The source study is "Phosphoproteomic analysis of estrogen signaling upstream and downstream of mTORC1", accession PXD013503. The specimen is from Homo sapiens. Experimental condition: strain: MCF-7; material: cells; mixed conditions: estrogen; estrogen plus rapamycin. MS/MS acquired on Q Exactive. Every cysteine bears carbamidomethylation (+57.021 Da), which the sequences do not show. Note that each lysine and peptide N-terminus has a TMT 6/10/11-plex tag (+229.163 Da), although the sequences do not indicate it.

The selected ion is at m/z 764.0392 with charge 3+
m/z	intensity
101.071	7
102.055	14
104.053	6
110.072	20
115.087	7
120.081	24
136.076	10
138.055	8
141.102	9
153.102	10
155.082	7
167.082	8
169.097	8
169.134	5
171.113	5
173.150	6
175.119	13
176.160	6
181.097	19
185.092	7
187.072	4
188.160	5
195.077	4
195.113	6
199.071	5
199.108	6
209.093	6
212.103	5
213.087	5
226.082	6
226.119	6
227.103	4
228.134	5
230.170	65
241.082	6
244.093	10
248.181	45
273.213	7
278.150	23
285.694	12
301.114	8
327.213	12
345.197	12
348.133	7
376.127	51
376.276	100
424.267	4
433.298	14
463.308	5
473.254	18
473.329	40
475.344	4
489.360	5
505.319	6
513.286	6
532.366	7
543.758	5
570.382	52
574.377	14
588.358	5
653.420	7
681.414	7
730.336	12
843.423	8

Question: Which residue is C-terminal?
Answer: That is lysine (K).

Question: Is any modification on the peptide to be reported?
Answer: Yes. On the peptide: phosphorylation on T14.

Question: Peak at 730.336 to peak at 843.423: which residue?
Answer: Difference 113.087, in line with leucine or isoleucine (L/I) (residue mass 113.084).

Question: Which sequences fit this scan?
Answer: DPAGCLNEGMAPPT(+79.97)PPK
Certainty: firm

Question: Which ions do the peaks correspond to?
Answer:
- Imm-E, 102.055
- Imm-M, 104.053
- int(PAG), 226.119
- intact tag, 230.170
- y3^2, 285.694
- int(NEG), 301.114
- y4-H3PO4^2, 327.213
- b1, 345.197
- int(PPT(+79.97)), 376.127
- y1, 376.276
- y6-H3PO4^2, 424.267
- y6^2, 473.254
- y2, 473.329
- b3, 513.286
- y3, 570.382
- y4-H3PO4, 653.420
- b5, 730.336
- b6, 843.423

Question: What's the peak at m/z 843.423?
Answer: It is b6 at m/z 843.423: the first 6 residues (DPAGCL), charge 1+.

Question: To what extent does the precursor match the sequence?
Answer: Calculation gives m/z 764.0386, hence an error of +0.8 ppm.

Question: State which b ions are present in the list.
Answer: b1, b3, b5 and b6.

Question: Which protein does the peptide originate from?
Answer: Kalirin (KALRN, O60229), residues 1900 to 1916.